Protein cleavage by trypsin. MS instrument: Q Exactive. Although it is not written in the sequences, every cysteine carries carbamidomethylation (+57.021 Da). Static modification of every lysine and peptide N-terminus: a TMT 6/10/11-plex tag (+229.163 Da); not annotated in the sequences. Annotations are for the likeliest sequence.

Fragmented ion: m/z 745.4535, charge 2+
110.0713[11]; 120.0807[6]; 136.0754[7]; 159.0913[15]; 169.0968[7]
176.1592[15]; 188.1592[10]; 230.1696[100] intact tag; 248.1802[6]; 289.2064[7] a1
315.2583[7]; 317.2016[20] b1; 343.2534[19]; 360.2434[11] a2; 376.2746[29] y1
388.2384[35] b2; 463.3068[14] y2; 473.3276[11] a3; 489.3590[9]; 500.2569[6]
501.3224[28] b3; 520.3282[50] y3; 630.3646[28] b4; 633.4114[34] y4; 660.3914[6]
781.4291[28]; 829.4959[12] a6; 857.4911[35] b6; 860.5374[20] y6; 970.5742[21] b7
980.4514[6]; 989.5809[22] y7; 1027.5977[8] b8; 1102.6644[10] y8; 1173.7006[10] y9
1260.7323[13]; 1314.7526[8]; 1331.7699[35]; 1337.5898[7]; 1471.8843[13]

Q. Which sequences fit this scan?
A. SAIENLLGSK
Assignment confidence: 0.99

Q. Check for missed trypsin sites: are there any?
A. None were missed.

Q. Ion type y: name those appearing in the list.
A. y1, y2, y3, y4, y6, y7, y8 and y9.